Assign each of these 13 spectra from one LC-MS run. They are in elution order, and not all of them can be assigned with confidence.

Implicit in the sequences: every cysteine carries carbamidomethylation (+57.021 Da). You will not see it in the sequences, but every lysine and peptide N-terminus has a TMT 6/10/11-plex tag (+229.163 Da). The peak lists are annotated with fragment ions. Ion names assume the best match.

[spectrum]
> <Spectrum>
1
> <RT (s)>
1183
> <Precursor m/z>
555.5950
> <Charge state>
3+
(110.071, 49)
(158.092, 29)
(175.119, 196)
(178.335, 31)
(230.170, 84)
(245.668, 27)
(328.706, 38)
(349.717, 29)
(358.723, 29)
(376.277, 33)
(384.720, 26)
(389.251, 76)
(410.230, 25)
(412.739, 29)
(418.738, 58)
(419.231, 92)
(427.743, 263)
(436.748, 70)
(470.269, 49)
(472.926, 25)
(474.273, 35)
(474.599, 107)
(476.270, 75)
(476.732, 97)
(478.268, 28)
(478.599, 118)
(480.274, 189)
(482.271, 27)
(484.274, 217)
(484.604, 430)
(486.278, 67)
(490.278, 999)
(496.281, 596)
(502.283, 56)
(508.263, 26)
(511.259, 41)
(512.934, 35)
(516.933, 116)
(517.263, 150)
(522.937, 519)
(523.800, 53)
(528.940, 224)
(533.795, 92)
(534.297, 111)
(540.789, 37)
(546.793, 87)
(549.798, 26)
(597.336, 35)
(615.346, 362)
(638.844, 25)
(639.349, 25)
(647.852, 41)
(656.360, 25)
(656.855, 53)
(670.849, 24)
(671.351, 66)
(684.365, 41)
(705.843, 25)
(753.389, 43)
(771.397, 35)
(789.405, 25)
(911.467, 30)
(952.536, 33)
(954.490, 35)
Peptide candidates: unassigned
Observed mass: 1663.763 Da

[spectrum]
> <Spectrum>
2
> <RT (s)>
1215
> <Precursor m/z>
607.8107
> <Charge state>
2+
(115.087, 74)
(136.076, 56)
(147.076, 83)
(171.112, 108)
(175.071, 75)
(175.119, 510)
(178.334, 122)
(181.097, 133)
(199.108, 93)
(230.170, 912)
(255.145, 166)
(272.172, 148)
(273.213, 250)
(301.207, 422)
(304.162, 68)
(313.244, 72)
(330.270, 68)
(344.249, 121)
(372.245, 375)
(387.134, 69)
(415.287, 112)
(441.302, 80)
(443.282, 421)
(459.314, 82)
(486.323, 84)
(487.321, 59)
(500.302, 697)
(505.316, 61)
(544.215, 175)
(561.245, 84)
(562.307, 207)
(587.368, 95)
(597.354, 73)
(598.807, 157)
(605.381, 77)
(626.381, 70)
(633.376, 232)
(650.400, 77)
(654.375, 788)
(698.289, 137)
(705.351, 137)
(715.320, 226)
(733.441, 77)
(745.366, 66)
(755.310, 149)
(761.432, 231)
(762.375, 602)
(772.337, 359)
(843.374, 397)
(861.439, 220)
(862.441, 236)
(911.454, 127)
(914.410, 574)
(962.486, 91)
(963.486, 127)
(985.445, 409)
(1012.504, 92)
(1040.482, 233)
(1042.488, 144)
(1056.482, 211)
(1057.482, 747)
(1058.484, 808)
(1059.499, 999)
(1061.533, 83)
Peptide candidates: no confident match
Observed mass: 1213.607 Da

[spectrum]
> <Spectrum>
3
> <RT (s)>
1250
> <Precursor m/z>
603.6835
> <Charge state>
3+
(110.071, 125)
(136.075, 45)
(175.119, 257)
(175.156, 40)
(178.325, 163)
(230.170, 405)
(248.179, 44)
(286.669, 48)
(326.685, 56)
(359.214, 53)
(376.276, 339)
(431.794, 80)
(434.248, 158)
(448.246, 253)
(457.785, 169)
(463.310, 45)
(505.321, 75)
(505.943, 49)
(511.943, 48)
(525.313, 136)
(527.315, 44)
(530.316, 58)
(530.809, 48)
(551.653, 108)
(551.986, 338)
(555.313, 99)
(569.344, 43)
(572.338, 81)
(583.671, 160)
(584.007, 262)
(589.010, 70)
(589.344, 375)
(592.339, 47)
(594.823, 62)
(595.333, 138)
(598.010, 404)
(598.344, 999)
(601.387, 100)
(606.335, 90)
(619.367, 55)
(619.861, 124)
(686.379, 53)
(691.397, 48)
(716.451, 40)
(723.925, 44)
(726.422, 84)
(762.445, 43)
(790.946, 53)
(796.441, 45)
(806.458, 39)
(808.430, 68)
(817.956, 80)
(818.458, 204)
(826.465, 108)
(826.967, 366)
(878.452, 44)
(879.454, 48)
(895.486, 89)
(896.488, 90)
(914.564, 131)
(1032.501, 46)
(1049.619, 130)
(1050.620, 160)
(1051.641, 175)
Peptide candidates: unknown
Observed mass: 1808.029 Da

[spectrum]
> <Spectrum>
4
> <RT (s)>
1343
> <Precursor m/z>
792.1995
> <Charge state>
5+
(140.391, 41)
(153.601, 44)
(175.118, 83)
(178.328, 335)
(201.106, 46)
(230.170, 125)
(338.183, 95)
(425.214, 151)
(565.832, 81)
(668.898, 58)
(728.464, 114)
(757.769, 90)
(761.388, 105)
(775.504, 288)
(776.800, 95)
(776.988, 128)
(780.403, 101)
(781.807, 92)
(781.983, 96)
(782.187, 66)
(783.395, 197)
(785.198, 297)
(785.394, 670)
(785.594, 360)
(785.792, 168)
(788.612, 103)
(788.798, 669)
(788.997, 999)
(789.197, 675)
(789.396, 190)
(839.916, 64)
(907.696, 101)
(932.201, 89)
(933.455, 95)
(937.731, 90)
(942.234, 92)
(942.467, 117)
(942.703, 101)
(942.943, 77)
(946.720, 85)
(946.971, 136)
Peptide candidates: no confident match
Observed mass: 3955.961 Da

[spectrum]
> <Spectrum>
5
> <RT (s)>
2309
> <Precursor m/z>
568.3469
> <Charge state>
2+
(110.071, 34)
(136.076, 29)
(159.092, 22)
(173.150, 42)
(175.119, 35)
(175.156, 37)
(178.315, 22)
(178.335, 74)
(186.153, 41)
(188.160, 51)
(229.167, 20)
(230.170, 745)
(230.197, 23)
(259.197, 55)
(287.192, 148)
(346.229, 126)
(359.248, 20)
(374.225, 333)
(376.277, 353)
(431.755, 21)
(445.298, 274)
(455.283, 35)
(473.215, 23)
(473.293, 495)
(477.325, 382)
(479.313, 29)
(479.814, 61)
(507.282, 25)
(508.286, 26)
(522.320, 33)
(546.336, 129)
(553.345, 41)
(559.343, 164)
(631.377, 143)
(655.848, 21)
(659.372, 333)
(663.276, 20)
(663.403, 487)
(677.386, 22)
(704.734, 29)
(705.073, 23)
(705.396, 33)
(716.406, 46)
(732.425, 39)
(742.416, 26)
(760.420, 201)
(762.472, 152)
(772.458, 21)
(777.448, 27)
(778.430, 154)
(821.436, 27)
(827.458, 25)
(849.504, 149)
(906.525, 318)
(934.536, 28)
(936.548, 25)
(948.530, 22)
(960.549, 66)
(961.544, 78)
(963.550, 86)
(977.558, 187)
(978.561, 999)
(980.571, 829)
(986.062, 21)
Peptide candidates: no confident match
Observed mass: 1134.679 Da

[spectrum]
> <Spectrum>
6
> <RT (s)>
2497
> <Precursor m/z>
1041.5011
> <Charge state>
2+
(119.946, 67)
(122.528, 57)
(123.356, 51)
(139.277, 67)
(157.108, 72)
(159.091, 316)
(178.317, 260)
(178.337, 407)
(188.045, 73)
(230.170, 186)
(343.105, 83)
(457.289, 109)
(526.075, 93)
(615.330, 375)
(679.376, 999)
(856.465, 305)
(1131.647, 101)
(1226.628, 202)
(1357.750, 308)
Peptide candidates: unassigned
Observed mass: 2080.988 Da

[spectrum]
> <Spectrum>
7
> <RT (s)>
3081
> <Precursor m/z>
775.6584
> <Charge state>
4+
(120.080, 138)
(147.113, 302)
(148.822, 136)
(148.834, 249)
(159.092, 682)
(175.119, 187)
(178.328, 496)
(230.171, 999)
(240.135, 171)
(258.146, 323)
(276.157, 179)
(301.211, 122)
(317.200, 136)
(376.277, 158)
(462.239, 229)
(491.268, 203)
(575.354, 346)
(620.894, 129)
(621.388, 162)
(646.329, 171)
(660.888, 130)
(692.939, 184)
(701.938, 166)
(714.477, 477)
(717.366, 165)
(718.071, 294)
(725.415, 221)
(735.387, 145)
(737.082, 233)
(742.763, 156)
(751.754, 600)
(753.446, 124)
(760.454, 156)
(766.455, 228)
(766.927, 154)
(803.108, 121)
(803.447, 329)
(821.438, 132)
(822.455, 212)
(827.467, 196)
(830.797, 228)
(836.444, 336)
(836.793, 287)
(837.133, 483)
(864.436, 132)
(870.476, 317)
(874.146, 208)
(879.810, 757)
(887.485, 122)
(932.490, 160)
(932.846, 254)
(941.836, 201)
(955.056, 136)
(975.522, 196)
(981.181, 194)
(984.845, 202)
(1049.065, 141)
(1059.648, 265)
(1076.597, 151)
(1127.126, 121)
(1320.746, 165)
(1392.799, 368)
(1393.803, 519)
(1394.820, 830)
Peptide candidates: unassigned
Observed mass: 3098.604 Da

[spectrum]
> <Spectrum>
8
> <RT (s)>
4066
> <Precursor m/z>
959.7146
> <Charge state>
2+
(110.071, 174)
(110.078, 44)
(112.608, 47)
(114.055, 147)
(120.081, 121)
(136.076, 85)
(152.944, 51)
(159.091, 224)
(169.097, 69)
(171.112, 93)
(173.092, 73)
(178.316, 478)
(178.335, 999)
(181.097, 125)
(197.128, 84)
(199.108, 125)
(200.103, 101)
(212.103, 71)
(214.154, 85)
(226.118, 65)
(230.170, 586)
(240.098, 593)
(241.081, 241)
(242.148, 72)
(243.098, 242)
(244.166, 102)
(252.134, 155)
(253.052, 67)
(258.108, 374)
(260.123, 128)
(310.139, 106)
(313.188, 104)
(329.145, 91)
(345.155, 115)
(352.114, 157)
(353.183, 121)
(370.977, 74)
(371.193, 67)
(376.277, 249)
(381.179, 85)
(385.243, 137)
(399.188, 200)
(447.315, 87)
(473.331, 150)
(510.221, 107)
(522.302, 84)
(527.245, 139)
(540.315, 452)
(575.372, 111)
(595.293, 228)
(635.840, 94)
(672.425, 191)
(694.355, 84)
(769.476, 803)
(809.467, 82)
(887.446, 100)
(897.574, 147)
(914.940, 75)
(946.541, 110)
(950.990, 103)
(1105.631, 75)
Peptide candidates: unassigned
Observed mass: 1917.415 Da

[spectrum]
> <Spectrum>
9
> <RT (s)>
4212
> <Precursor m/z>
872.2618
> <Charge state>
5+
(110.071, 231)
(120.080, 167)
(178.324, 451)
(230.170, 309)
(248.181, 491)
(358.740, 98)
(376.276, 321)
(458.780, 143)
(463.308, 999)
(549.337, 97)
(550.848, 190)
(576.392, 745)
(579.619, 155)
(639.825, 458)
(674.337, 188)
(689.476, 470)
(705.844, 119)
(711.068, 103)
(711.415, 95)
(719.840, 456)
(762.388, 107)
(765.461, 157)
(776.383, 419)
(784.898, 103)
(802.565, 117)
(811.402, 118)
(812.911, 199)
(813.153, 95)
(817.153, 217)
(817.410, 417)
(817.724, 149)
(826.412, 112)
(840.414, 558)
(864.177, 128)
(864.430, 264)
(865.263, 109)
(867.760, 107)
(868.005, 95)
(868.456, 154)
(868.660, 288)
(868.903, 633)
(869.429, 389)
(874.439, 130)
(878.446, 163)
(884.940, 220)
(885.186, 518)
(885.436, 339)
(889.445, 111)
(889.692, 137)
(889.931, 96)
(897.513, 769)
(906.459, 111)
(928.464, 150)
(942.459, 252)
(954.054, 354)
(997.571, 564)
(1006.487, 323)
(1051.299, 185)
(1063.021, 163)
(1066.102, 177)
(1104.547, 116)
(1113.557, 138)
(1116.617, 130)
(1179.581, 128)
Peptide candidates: none found
Observed mass: 4356.273 Da

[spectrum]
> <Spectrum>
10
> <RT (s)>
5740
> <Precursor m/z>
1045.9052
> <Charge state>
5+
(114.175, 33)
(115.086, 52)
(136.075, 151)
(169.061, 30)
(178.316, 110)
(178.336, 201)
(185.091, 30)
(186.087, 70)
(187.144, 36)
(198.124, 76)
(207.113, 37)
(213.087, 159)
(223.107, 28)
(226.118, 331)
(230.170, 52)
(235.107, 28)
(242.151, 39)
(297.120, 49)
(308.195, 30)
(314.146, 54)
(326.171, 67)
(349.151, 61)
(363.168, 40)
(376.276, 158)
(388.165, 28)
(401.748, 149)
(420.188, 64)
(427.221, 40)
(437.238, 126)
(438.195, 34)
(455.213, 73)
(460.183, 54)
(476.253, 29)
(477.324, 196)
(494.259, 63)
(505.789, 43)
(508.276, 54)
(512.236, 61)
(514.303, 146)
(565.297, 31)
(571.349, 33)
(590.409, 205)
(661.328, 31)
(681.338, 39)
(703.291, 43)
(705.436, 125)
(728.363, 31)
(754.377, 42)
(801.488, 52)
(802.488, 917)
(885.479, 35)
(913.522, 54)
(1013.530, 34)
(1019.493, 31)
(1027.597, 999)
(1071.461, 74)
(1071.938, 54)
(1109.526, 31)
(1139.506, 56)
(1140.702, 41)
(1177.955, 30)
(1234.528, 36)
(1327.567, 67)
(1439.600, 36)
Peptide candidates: unassigned
Observed mass: 5224.490 Da

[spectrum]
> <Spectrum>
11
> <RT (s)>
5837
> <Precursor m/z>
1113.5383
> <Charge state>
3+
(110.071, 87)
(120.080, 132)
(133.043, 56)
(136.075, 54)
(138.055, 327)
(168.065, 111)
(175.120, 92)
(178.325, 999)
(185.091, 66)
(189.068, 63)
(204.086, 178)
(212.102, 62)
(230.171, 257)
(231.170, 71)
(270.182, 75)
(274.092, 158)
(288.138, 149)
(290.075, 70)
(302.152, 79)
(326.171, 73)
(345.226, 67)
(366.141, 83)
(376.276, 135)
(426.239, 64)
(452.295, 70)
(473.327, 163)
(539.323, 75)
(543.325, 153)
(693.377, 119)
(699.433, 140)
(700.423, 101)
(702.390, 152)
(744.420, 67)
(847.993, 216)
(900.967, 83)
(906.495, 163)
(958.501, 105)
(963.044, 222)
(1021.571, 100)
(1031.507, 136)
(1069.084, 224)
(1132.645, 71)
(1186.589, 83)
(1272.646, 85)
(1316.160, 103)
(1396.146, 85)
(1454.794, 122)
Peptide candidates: no reliable match
Observed mass: 3337.593 Da

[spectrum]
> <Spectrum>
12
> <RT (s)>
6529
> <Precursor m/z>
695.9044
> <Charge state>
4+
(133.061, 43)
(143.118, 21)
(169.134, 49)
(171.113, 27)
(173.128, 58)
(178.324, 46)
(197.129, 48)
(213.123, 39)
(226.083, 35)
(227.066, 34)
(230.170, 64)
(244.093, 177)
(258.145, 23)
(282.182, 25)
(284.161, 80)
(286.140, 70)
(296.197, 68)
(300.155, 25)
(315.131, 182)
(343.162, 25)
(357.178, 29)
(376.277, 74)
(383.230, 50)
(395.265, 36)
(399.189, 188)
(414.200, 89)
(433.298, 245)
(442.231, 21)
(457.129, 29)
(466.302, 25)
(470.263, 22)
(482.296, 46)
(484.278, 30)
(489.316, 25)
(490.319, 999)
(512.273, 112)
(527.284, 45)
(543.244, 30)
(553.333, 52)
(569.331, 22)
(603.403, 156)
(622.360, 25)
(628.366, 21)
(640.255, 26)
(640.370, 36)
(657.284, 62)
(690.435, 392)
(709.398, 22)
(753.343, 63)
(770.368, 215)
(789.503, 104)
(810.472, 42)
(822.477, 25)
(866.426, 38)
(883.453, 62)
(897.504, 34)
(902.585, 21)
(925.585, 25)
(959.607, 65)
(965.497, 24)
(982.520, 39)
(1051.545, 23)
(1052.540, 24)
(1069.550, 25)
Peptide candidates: no peptide assigned
Observed mass: 2779.588 Da

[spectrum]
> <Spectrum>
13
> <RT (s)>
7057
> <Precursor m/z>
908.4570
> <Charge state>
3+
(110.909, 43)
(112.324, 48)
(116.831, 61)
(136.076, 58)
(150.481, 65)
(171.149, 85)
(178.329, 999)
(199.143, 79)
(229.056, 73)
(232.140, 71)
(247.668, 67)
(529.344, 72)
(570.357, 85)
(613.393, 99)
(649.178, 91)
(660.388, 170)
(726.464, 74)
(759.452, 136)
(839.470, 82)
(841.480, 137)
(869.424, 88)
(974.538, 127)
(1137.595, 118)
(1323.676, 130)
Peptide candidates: unidentified
Observed mass: 2722.349 Da

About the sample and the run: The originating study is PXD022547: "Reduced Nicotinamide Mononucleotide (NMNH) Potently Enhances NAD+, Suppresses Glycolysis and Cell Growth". Sample species: Homo sapiens. Conditions of this sample: material: cultured cells. The proteins had been digested by trypsin. How were the spectra acquired? On Orbitrap Fusion Lumos, using HCD.